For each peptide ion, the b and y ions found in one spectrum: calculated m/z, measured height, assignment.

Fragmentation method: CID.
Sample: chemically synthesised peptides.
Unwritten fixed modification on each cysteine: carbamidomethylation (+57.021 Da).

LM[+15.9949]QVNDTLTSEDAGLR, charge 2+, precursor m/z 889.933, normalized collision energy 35
MZ 848.411 | i 100 | id y8
MZ 1291.612 | i 76 | id y12
MZ 747.363 | i 64 | id y7
MZ 1062.543 | i 38 | id y10
MZ 961.495 | i 34 | id y9
MZ 1518.740 | i 31 | id y14
MZ 660.331 | i 29 | id y6
MZ 1177.570 | i 29 | id y11
MZ 488.254 | i 24 | id b4
MZ 759.873 | i 24 | id y14++
MZ 531.289 | i 22 | id y5
MZ 818.371 | i 21 | id b7
MZ 833.391 | i 21 | id y15++
MZ 416.262 | i 19 | id y4
MZ 931.455 | i 19 | id b8
MZ 717.324 | i 17 | id b6
MZ 1032.503 | i 16 | id b9
MZ 1390.681 | i 16 | id y13
MZ 345.224 | i 12 | id y3
MZ 1119.535 | i 12 | id b10
MZ 389.185 | i 10 | id b3
MZ 602.297 | i 10 | id b5
MZ 1363.605 | i 10 | id b12
MZ 1248.578 | i 9 | id b11
MZ 1604.747 | i 9 | id b15
MZ 1434.642 | i 7 | id b13
MZ 261.127 | i 3 | id b2
MZ 288.203 | i 3 | id y2
MZ 646.310 | i 3 | id y12++
MZ 695.844 | i 3 | id y13++
MZ 424.709 | i 2 | id y8++

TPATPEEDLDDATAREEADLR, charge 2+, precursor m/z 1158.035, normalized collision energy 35
MZ 1058.985 | i 100 | id y19++
MZ 1131.575 | i 60 | id y10
MZ 1246.602 | i 39 | id y11
MZ 1060.538 | i 32 | id y9
MZ 1023.467 | i 27 | id y18++
MZ 1069.468 | i 21 | id b10
MZ 1184.495 | i 20 | id b11
MZ 1474.713 | i 19 | id y13
MZ 841.357 | i 13 | id b8
MZ 1070.979 | i 13 | id b20++
MZ 737.860 | i 8 | id y13++
MZ 959.490 | i 8 | id y8
MZ 859.895 | i 7 | id y15++
MZ 1014.437 | i 6 | id b19++
MZ 623.805 | i 5 | id y11++
MZ 972.943 | i 5 | id y17++
MZ 1107.511 | i 5 | id y20++
MZ 1841.804 | i 5 | id b17
MZ 603.310 | i 4 | id y5
MZ 732.352 | i 4 | id y6
MZ 1589.740 | i 4 | id y14
MZ 474.267 | i 3 | id y4
MZ 566.291 | i 3 | id y10++
MZ 795.374 | i 3 | id y14++
MZ 924.416 | i 3 | id y16++
MZ 954.441 | i 3 | id b9
MZ 888.453 | i 2 | id y7
MZ 1712.761 | i 2 | id b16
MZ 1912.841 | i 2 | id b18
MZ 371.193 | i 1 | id b4
MZ 681.318 | i 1 | id y12++
MZ 726.330 | i 1 | id b7
MZ 921.405 | i 1 | id b17++
MZ 1361.629 | i 1 | id y12
MZ 1583.718 | i 1 | id b15
MZ 1718.783 | i 1 | id y15

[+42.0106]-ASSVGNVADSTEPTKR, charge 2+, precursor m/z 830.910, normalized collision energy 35
MZ 1004.501 | i 100 | id y9
MZ 818.437 | i 67 | id y7
MZ 774.387 | i 63 | id y15++
MZ 1274.634 | i 59 | id y12
MZ 501.314 | i 54 | id y4
MZ 933.464 | i 44 | id y8
MZ 731.405 | i 38 | id y6
MZ 657.320 | i 36 | id b7
MZ 637.820 | i 35 | id y12++
MZ 1103.569 | i 21 | id y10
MZ 687.355 | i 19 | id y13++
MZ 502.754 | i 13 | id y9++
MZ 630.357 | i 12 | id y5
MZ 1257.559 | i 12 | id b13
MZ 1217.612 | i 11 | id y11
MZ 387.187 | i 9 | id b4
MZ 609.310 | i 8 | id y11++
MZ 288.119 | i 5 | id b3
MZ 728.357 | i 5 | id b8
MZ 552.288 | i 4 | id y10++
MZ 558.252 | i 4 | id b6
MZ 843.384 | i 3 | id b9
MZ 930.416 | i 3 | id b10
MZ 1373.702 | i 3 | id y13
MZ 404.262 | i 2 | id y3
MZ 444.209 | i 2 | id b5
MZ 467.235 | i 2 | id y8++
MZ 743.855 | i 2 | id b15++
MZ 1031.464 | i 2 | id b11
MZ 1486.702 | i 2 | id b15
MZ 303.214 | i 1 | id y2
MZ 1160.507 | i 1 | id b12

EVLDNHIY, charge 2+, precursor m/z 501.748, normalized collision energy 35
MZ 661.294 | i 100 | id y5
MZ 387.693 | i 78 | id y6++
MZ 774.378 | i 42 | id y6
MZ 182.081 | i 41 | id y1
MZ 546.267 | i 38 | id y4
MZ 229.118 | i 15 | id b2
MZ 411.211 | i 12 | id b7++
MZ 432.224 | i 11 | id y3
MZ 821.415 | i 10 | id b7
MZ 295.165 | i 6 | id y2
MZ 342.202 | i 3 | id b3
MZ 457.229 | i 3 | id b4
MZ 708.331 | i 3 | id b6
MZ 437.227 | i 2 | id y7++
MZ 354.669 | i 1 | id b6++

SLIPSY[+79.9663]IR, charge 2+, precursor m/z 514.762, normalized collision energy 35
MZ 715.317 | i 100 | id y5
MZ 314.207 | i 33 | id b3
MZ 414.704 | i 21 | id y6++
MZ 358.162 | i 17 | id y5++
MZ 201.123 | i 16 | id b2
MZ 828.402 | i 5 | id y6

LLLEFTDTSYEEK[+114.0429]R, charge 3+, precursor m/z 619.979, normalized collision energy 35
MZ 816.381 | i 100 | id y12++
MZ 759.839 | i 20 | id y11++
MZ 695.318 | i 10 | id y10++
MZ 227.175 | i 6 | id b2
MZ 872.923 | i 5 | id y13++
MZ 469.302 | i 2 | id b4
MZ 513.746 | i 2 | id y7++
MZ 546.299 | i 2 | id y3
MZ 675.342 | i 2 | id y4
MZ 340.259 | i 1 | id b3
MZ 417.257 | i 1 | id y2
MZ 571.260 | i 1 | id y8++
MZ 838.405 | i 1 | id y5